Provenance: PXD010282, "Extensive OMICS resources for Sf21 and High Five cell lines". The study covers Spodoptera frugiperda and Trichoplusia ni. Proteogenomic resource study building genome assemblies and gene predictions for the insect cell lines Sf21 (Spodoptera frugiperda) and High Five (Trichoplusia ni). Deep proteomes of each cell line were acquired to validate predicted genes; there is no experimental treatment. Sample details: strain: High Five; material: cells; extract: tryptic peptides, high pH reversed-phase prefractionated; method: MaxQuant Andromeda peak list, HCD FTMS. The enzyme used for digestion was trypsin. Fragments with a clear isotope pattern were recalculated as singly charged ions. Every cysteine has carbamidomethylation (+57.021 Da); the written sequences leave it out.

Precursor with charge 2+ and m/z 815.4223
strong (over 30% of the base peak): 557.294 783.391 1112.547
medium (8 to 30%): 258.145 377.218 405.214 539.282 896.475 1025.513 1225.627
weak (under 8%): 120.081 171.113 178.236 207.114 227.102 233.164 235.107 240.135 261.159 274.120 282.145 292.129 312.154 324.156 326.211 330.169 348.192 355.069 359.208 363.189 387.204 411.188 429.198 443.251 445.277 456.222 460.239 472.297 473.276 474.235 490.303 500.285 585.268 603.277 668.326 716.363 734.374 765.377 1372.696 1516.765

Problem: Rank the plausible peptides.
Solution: IGSFLSELPEPPSEK (very high)

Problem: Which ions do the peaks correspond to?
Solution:
ion	m/z
y3 +SEK	363.189
y4 +P	460.239
y5 +P	557.294
y7 +PE	783.391
y8 +L	896.475
y9 +E	1025.513
y10 +S	1112.547
y11 +L	1225.627
y12 +F	1372.696
y14 +GS	1516.765
b2 +IG	171.113
b3 +S	258.145
b4 +F	405.214
b7 +LSE	734.374
y5-H2O	539.282
y6-H2O	668.326
y7-H2O	765.377
b3-H2O	240.135
b4-H2O	387.204
b5-H2O	500.285
b7-H2O	716.363
a4	377.218
int. SF-CO	207.114
int. PE	227.102
int. FL-CO	233.164
int. SF	235.107
int. FL	261.159
int. GSF-H2O	274.120
int. PPS	282.145
int. GSF	292.129
int. LSE-H2O	312.154
int. PEP	324.156
int. LSE	330.169
int. SFL	348.192
int. EPPS	411.188
int. LSEL	443.251
imm. F	120.081

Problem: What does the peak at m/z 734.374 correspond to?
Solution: It is b7 at m/z 734.374: the first 7 residues (IGSFLSE), charge 1+.

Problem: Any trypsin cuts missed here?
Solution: It has none.

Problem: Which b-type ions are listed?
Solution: b2, b3, b4 and b7.

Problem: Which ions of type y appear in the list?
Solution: y3, y4, y5, y7, y8, y9, y10, y11, y12 and y14.